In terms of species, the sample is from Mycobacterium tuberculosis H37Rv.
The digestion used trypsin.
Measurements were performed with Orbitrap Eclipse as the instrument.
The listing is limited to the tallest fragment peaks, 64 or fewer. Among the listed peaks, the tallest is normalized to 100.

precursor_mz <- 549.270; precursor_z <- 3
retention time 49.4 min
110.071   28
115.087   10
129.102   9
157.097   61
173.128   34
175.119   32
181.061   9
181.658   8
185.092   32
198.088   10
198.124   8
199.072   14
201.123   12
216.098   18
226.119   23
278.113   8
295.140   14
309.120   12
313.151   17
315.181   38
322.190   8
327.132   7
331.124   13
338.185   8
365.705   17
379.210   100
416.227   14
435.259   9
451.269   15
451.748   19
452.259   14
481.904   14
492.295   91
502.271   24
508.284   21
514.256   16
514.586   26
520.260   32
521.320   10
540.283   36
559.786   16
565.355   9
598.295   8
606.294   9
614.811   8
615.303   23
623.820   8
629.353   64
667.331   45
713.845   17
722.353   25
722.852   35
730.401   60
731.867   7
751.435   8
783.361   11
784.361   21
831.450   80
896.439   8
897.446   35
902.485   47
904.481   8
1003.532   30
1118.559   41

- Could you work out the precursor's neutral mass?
  It comes to 1644.788 Da, via (m/z − 1.00728) × 3.

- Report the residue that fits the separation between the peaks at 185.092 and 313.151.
  The residue matching the gap of 128.059 is glutamine (Q), residue mass 128.059.

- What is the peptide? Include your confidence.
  {"SPQSQDTATTHIGFR": "99%"}

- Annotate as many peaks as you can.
  110.07,H immonium
157.10,a2
175.12,y1
185.09,b2
198.09,QS-H2O internal
198.12,PQ-CO internal
216.10,QS internal
226.12,PQ internal
295.14,b3-H2O
313.15,b3
315.18,y5++
322.19,y2
331.12,SQD internal
365.71,y6++
379.21,y3
416.23,y7++
451.75,y8++
492.30,y4
502.27,y9++
520.26,y14+++
559.79,y10++
614.81,y11-H2O++
615.30,y11-NH3++
623.82,y11++
629.35,y5
667.33,y12++
722.35,y13-H2O++
722.85,y13-NH3++
730.40,y6
831.45,y7
902.49,y8
1003.53,y9
1118.56,y10